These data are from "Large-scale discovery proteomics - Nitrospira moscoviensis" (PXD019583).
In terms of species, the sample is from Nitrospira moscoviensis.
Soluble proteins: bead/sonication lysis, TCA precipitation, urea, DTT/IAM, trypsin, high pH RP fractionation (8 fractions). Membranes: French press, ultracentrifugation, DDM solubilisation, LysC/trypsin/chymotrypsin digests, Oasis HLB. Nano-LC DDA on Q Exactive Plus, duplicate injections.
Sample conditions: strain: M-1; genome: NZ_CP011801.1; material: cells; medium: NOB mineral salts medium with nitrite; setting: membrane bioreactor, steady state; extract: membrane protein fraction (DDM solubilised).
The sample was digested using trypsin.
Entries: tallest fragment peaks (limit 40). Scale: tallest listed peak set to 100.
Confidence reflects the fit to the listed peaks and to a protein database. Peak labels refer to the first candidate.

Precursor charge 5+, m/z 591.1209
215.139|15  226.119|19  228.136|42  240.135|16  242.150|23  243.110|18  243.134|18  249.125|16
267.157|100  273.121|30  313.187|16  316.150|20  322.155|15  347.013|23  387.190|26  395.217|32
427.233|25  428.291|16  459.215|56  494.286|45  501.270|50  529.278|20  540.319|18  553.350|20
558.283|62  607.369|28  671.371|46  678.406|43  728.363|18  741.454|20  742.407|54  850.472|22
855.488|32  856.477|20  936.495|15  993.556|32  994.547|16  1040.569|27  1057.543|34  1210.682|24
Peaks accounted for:
  322.155 y2 +M[+15.9949]R
  459.215 y3 +H
  558.283 y4 +V
  671.371 y5 +I
  742.407 y6 +A
  855.488 y7 +I
  1057.543 y9 +SD
  529.278 y9^2
  228.136 b2 +IN
  427.233 b4 +QA
  540.319 b5 +L
  1040.569 b10
  1210.682 b12 +IG
  395.217 y3-CH4SO
  494.286 y4-CH4SO
  607.369 y5-CH4SO
  678.406 y6-CH4SO
  993.556 y9-CH4SO
  242.150 internal GIA
  273.121 internal TGN
  313.187 internal QAL
  316.150 internal DTV
  387.190 internal SDIA
First choice: INQALKDTVGIGIAETGNVSDIAIVHM[+15.9949]R, fairly high
Formula: C126H215N37O42S
Precursor error: +4.6 ppm
Explained intensity: 64%
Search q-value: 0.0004
From protein: TonB-dependent receptor (NITMOv2_1614, A0A0K2GAR6)
Protein positions: 90-117
Taxon: Nitrospira moscoviensis
Observed mass: 2950.568 Da
Order not fixed by the main ion series: I1-N2, Q3-A4, K6-G10, I11-G12, I13-V19, S20-D21, M27-R28